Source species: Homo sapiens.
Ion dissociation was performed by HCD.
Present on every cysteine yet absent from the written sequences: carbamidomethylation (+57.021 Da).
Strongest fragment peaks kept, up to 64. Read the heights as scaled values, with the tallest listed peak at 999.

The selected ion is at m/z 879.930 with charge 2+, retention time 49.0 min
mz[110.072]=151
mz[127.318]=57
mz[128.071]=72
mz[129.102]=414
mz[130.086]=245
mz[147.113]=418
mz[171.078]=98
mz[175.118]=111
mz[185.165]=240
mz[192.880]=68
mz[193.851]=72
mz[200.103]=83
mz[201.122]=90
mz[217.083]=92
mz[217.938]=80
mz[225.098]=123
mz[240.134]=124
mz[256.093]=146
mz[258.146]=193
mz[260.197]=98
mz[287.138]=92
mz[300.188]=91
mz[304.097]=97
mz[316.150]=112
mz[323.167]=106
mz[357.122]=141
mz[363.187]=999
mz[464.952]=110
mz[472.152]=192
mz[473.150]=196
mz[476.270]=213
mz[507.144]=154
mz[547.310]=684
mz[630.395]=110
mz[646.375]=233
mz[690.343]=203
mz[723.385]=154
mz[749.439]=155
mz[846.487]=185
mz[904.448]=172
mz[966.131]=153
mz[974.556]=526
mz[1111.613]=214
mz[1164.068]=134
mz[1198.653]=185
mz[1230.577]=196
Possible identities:
  (+43.01)-MDASLSHQSLVALSEK: good
Modifications: carbamylation on the N-terminus; Calculated monoisotopic mass: 1757.8618 Da; From protein: HAUS augmin-like complex subunit 1 (HAUS1, Q96CS2); Neutral mass: 1757.845 Da
Interpreted peaks:
y1+	147.113
y3+	363.187
y4+	476.270
y5+	547.310
y6+	646.375
y8+	846.487
y9+	974.556
y10+	1111.613
y11+	1198.653
y1-H2O+	129.102
y1-NH3+	130.086
y2-H2O+	258.146
b13-NH3++	690.343
internal SL	201.122
internal SE	217.083
internal SH	225.098
immonium H	110.072